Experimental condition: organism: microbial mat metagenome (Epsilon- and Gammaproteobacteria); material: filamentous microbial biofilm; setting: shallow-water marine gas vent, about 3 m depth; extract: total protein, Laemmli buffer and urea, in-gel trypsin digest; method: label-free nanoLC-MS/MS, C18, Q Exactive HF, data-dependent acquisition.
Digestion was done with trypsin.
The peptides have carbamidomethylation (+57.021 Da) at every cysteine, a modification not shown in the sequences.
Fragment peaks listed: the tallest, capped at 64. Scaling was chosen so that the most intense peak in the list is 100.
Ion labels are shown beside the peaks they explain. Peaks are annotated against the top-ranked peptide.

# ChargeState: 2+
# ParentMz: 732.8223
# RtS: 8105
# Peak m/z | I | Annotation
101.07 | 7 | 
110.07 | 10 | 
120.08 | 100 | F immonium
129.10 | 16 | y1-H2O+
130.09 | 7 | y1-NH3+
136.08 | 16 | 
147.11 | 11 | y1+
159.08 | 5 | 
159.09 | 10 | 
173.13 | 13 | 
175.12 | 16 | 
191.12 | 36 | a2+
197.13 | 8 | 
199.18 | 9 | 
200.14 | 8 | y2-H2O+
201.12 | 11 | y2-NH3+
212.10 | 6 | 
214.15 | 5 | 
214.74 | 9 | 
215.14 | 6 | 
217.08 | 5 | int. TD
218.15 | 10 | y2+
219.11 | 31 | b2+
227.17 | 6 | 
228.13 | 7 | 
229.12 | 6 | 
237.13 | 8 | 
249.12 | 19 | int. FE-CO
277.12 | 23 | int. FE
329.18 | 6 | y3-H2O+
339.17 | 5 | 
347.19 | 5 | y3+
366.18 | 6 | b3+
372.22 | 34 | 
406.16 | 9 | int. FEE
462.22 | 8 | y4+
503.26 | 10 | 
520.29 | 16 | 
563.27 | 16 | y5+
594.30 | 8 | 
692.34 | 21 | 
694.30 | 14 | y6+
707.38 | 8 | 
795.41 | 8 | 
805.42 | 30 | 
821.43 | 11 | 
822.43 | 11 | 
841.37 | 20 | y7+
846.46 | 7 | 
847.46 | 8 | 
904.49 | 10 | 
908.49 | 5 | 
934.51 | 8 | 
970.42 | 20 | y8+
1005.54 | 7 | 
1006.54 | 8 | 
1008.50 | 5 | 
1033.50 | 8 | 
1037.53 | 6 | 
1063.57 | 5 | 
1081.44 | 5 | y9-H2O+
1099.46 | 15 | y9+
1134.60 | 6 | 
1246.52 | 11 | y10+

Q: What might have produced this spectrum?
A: {"FAFEEFMTDEAK": 0.99}

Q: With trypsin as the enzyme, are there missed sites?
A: It has none.